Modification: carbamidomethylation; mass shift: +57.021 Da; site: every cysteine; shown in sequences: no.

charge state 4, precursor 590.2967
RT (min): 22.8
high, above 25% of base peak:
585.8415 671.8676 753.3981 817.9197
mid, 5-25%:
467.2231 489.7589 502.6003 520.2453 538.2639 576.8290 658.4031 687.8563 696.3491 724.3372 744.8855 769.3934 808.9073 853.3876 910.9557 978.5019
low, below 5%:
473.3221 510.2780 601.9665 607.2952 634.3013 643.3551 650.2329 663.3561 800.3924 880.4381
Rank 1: HIDTAWEYGDQREVGQGIKR (fairly confident, 90%)
Modified residues: none | Molecular formula: C102H156N32O33 | Calculated mass: 2357.1513 Da | Backbone bonds with an ion: 9 of 19 | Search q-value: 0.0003 | Precursor neutral mass: 2357.158 Da | Residues the ladder does not order: H1-T4, Q11-V14, G15-Q16, G17-R20
Peak identities:
467.2231 → b4
473.3221 → y4
502.6003 → y13³⁺
538.2639 → b5
585.8415 → y10²⁺
643.3551 → y11²⁺
658.4031 → y6
663.3561 → y12-NH3²⁺
671.8676 → y12²⁺
744.8855 → y13-NH3²⁺
753.3981 → y13²⁺
808.9073 → y14-H2O²⁺
817.9197 → y14²⁺
853.3876 → b7
910.9557 → y15²⁺

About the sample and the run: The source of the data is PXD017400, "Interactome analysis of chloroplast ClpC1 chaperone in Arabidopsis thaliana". Organism of origin: Arabidopsis thaliana. The peptides come from proteins digested with trypsin. Acquisition was done on Q Exactive.